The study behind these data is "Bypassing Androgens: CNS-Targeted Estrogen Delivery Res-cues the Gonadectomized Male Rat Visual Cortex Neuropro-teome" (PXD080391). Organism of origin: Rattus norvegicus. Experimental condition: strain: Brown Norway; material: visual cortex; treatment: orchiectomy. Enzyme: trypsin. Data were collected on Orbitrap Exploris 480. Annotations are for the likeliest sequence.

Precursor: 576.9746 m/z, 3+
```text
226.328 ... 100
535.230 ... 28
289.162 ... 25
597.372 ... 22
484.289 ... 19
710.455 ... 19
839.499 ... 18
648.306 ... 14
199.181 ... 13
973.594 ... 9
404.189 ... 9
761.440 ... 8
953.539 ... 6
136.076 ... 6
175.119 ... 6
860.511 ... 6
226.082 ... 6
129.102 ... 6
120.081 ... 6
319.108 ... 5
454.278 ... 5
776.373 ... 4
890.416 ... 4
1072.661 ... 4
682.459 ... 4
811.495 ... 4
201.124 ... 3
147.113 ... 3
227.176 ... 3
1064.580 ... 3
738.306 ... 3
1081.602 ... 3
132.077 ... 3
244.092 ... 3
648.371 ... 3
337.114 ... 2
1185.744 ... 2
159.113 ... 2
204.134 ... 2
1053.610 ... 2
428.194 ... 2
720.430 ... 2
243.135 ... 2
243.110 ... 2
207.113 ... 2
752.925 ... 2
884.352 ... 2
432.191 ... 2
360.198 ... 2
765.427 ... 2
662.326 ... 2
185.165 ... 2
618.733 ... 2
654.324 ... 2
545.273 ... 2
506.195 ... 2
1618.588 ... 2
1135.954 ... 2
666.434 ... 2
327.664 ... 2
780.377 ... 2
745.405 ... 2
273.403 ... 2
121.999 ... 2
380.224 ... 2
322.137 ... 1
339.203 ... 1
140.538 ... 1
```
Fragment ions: 175.119 = y1 +R, 289.162 = y2 +N, 404.189 = y3 +D, 535.230 = y4 +M, 776.373 = y6 +QL, 890.416 = y7 +N, 484.289 = b4, 597.372 = b5 +I, 710.455 = b6 +L, 839.499 = b7 +E, 953.539 = b8 +N, 1081.602 = b9 +Q, 1064.580 = b9-NH3, 682.459 = a6, 1053.610 = a9, 199.181 = internal IL-CO, 226.082 = internal EN-H2O, 227.176 = internal IL, 243.110 = internal NQ, 243.135 = internal LE, 244.092 = internal EN
Candidate peptides:
#1 IRVDILENQLMDNR, 99%
Modifications: none
Chemical formula: C72H125N23O24S
Precursor mass error: +1.8 ppm
Intensity explained: 45%
Cleavages seen: 10 of 13
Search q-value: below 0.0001
Observed mass: 1727.902 Da
Residues the ladder does not order: I1-D4